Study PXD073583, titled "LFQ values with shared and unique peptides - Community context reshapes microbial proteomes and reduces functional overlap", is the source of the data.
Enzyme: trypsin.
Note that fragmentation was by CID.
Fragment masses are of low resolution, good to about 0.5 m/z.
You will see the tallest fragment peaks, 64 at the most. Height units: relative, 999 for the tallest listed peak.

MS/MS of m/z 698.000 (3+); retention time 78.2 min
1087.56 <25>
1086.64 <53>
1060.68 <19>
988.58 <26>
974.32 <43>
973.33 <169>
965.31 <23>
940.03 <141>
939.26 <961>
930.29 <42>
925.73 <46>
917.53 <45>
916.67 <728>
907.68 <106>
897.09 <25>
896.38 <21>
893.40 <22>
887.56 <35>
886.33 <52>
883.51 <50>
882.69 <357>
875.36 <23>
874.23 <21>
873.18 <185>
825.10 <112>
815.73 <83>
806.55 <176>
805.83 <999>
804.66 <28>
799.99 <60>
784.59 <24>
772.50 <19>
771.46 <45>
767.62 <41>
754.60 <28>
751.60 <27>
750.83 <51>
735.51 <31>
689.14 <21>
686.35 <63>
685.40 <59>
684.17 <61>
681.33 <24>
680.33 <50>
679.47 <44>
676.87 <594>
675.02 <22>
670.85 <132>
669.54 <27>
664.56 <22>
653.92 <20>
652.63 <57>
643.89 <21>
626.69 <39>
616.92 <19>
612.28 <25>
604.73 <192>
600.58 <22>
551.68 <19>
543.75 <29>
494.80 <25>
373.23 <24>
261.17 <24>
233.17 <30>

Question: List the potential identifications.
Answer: M[+15.9949]LSDEITSILSDSWDHVK (firm)

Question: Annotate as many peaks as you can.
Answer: b(2) 261.17 | y(9)^2+ 543.75 | y(11)^2+ 643.89 | y(5) 684.17 | y(13)^2+ 750.83 | y(6) 771.46 | y(6) 13C 772.50 | y(14)-18^2+ or b(7) 806.55 | y(14)^2+ 815.73 | y(15)^2+ 873.18 | b(8)-18 875.36 | y(7) 886.33 | b(8) 893.40 | y(16)-18^2+ or y(16)-17^2+ 907.68 | y(16)^2+ 916.67 | y(8) or b(17)^2+ 973.33

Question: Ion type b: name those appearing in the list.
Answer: b2 and b8.

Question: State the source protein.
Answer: Chromosomal replication initiator protein DnaA (dnaA, A0A1M6C5L5, Butyrivibrio fibrisolvens), residues 1 to 18.

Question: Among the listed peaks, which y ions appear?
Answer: y5, y6, y7, y9, y11, y13, y14, y15 and y16.